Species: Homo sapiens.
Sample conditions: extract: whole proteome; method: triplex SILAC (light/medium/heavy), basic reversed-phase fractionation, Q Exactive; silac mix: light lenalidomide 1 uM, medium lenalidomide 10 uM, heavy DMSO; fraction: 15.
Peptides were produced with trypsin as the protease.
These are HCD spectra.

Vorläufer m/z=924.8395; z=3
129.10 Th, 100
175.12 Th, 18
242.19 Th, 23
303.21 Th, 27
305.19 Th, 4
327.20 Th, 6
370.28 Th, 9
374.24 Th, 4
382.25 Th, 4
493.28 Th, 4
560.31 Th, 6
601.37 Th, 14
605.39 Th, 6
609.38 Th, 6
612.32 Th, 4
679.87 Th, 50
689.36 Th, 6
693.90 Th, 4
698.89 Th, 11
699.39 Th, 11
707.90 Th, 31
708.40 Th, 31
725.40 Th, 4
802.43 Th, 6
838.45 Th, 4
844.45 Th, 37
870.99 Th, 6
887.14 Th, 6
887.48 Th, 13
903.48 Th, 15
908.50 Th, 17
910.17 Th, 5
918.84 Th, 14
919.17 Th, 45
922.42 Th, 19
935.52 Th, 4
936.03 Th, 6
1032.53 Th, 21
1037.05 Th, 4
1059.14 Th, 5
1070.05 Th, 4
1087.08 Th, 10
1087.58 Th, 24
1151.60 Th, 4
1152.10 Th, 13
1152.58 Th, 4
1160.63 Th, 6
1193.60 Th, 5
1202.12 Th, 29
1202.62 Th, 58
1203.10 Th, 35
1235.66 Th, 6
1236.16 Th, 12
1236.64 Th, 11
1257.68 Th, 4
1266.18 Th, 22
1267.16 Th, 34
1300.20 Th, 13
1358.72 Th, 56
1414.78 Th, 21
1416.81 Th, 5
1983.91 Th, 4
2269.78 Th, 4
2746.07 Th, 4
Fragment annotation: 175.12 (y1), 303.21 (y2), 560.31 (y4), 689.36 (y5), 802.43 (y6), 903.48 (y7), 1032.53 (y8), 1160.63 (y9), 1358.72 (y11), 679.87 (y11^2), 1087.08 (y18^2), 1151.60 (y19^2), 1202.12 (y20^2), 1266.18 (y21^2), 844.45 (y21^3), 887.14 (y22^3), 242.19 (b2), 370.28 (b3), 1414.78 (b12), 707.90 (b12^2), 870.99 (b15^2), 935.52 (b16^2), 1235.66 (b21^2), 1193.60 (y20-NH3^2), 1257.68 (y21-NH3^2), 698.89 (b12-H2O^2), 699.39 (b12-NH3^2), 918.84 (precursor-H2O^3), 919.17 (precursor-NH3^3), 327.20 (int(PTK)), 708.40 (b12^2+i), 936.03 (b16^2+i), 1087.58 (y18^2+i), 1202.62 (y20^2+i), 1236.16 (b21^2+i)
Ranking:
* LKKTETQEKNTLPTKETIEQEKR (0.99)
PTMs: none | Chemical formula: C118H206N34O42 | Bond coverage: 14 of 22 | Protein: Thymosin beta-10 (TMSB10, P63313) | Position in protein: 18-40 | Protein's organism: Homo sapiens | Measured neutral mass: 2771.497 Da